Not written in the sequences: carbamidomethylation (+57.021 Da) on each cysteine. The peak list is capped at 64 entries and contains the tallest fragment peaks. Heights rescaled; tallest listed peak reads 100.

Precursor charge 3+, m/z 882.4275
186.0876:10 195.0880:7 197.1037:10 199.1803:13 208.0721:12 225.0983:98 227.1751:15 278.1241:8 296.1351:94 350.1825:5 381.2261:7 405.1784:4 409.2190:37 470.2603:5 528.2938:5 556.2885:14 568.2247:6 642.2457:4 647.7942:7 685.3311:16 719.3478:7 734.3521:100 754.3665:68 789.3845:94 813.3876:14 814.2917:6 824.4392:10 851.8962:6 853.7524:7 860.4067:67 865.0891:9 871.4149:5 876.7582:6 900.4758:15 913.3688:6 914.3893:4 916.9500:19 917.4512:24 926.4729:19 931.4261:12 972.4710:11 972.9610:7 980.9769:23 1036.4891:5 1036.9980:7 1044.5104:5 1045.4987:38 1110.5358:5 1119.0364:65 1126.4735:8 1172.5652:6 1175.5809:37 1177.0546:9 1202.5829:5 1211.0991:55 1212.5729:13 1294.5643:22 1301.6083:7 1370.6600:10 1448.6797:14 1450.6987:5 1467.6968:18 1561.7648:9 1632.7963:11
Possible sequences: {"SHALFEQLPDGGYAVRDPGSTNGTR": "90%"}
PTMs: none
Precursor mass error: -0.9 ppm
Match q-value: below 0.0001
Residues the ladder does not order: S1-H2, P9-D10, G12-D17, P18-R25
Marked peaks:
| m/z | ion |
|---|---|
| 225.10 | b2 |
| 296.14 | b3 |
| 789.38 | y8 |
| 754.37 | y15++ |
| 860.41 | y17++ |
| 1119.04 | y21++ |
| 1211.10 | y23++ |
| 1045.50 | y20++ |
| 1175.58 | y22++ |
| 409.22 | b4 |
| 917.45 | y18++ M+1 |
| 980.98 | y19++ |
| 926.47 | b8 |
| 916.95 | y18++ |
| 685.33 | b6 |
| 556.29 | b5 |
| 813.39 | b7 |
| 972.47 | y19-NH3++ |
| 197.10 | a2 |
| 1177.05 | b23-NH3++ |
| 278.12 | b3-H2O |
| 1037.00 | y20-H2O++ M+1 |
| 381.23 | a4 |
| 851.90 | y17-NH3++ |
| 876.76 | precursor-NH3+++ |
| 1202.58 | y23-NH3++ |
| 1036.49 | y20-H2O++ |
| 528.29 | a5 |
| 1450.70 | y14 |
| 405.18 | internal-FEQ |
Likely co-fragmented peptide: LLAGDPAGGVVGDHAGDDAG (2+, m/z 882.41): b2 227.18, b5 470.26, y7 642.25, y9 814.29, y10 913.37, y13 1126.47, y15 1294.56

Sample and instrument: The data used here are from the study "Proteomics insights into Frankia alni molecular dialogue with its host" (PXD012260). The specimen is from Frankia alni ACN14a. The sample: strain: ACN14a. Proteins were cut into peptides with trypsin. The measurements were made on Q Exactive.